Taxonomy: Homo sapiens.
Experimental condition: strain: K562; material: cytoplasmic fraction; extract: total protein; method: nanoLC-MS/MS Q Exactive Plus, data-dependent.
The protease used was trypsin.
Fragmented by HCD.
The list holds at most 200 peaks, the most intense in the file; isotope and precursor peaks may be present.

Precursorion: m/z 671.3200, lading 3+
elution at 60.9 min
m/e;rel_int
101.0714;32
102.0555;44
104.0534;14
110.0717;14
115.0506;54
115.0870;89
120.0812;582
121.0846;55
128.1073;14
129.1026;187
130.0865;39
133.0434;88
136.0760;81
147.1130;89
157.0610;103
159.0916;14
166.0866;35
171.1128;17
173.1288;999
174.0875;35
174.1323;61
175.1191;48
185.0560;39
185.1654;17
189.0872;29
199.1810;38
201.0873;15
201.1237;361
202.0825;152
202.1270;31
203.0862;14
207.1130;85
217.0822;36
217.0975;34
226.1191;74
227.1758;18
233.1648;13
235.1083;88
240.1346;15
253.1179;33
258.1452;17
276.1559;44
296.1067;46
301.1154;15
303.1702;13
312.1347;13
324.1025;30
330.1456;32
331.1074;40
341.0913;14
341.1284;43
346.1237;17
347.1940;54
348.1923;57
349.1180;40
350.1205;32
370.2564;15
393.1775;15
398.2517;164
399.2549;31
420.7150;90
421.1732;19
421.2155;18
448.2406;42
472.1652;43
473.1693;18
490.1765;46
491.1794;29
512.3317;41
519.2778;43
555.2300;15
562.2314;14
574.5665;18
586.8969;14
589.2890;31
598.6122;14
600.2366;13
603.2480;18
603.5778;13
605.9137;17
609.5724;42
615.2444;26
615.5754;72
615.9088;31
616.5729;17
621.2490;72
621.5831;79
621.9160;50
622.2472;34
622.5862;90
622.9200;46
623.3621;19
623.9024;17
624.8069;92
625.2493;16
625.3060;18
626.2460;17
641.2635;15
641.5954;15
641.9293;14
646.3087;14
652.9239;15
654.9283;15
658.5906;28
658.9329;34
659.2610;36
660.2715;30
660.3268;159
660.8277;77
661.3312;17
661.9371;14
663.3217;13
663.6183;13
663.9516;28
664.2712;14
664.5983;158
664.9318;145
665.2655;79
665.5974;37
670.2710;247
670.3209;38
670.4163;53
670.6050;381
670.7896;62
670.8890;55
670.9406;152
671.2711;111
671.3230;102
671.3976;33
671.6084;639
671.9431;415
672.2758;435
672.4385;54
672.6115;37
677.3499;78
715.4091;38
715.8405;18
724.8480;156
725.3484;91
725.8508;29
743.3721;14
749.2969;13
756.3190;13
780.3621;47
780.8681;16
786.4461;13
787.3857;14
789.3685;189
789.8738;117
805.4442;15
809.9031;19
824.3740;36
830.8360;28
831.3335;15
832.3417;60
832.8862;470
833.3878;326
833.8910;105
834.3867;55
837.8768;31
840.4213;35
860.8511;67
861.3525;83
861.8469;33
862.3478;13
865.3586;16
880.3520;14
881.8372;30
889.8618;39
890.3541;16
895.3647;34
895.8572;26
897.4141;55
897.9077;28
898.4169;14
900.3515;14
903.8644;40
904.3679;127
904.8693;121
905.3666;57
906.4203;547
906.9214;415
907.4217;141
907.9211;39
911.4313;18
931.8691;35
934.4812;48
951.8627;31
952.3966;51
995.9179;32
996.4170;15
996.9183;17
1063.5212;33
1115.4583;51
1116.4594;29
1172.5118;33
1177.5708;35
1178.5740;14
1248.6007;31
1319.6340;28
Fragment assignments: 147.1130 y1+ +K | 276.1559 y2+ +E | 347.1940 y3+ +A | 448.2406 y4+ +T | 519.2778 y5+ +A | 677.3499 y7+ +SA | 805.4442 y8+ +K | 934.4812 y9+ +E | 1063.5212 y10+ +E | 1177.5708 y11+ +N | 589.2890 y11++ | 1248.6007 y12+ +A | 624.8069 y12++ | 1319.6340 y13+ +A | 660.3268 y13++ | 724.8480 y14++ +E | 789.3685 y15++ +E | 832.8862 y16++ +S | 906.4203 y17++ +F | 201.1237 b2+ +SL | 348.1923 b3+ +F | 129.1026 y1-H2O+ | 130.0865 y1-NH3+ | 258.1452 y2-H2O+ | 715.8405 y14-H2O++ | 780.3621 y15-H2O++ | 897.4141 y17-H2O++ | 824.3740 b16-H2O++ | 173.1288 a2+ | 671.3230 prec+++ | 189.0872 int SE-CO | 201.0873 int EA | 207.1130 int FS-CO | 217.0822 int SE | 217.0975 int FS-H2O | 235.1083 int FS | 346.1237 int SEE | 102.0555 imm E | 120.0812 imm F | 121.0846 imm F isotope | 174.1323 a2+ isotope | 202.1270 b2+ isotope | 625.3060 y12++ isotope | 660.8277 y13++ isotope | 661.3312 y13++ 2nd isotope | 725.3484 y14++ isotope | 725.8508 y14++ 2nd isotope | 780.8681 y15-H2O++ isotope | 789.8738 y15++ isotope | 833.3878 y16++ isotope | 833.8910 y16++ 2nd isotope | 834.3867 y16++ 3rd isotope | 897.9077 y17-H2O++ isotope | 898.4169 y17-H2O++ 2nd isotope | 906.9214 y17++ isotope | 907.4217 y17++ 2nd isotope | 907.9211 y17++ 3rd isotope | 1178.5740 y11+ isotope
Suggested sequence: SLFSEEAANEEKSAATAEK - 99%
Formula: C84H134N22O35
Bonds covered: 16 of 18
Protein match: Steroid receptor RNA activator 1 (SRA1, Q9HD15)
Measured neutral mass: 2010.938 Da
Residues the ladder does not order: S1-L2, S13-A14